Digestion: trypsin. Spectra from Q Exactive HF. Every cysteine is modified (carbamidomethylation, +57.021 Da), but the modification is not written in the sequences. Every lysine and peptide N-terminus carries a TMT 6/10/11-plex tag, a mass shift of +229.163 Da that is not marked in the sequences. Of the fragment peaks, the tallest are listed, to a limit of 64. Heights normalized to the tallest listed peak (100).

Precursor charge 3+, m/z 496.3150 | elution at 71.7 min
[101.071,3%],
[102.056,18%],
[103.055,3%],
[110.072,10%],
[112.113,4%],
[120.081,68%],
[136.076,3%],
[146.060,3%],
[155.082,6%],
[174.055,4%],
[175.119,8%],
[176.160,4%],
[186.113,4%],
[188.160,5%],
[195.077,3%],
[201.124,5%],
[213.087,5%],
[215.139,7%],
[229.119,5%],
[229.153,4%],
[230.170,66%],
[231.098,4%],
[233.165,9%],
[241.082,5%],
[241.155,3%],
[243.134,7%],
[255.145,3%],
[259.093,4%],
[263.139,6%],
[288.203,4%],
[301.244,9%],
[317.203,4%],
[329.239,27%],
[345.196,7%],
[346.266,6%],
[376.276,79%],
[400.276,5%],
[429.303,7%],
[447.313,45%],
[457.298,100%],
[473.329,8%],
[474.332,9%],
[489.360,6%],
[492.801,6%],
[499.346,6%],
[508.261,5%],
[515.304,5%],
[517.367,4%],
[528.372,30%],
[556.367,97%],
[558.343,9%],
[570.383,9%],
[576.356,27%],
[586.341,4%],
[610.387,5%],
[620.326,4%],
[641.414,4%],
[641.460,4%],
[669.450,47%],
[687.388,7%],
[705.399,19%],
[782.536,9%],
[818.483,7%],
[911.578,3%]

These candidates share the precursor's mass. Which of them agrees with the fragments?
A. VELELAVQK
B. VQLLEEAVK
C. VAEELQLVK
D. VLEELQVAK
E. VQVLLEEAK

E
Matched b and y ions per candidate: 2 for A, 4 for B, 3 for C, 3 for D and 11 for E.

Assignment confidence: 0.99
Identified fragments: 101.071 Q immonium | 102.056 E immonium | 215.139 internal LE-CO | 230.170 whole tag | 231.098 internal EE-CO | 241.082 internal EE-H2O | 243.134 internal LE | 259.093 internal EE | 301.244 a1 | 329.239 b1 | 376.276 y1 | 429.303 a2 | 447.313 y2 | 457.298 b2 | 528.372 a3 | 556.367 b3 | 558.343 y3-H2O | 576.356 y3 | 669.450 b4 | 687.388 y4-H2O | 705.399 y4 | 782.536 b5 | 818.483 y5 | 911.578 b6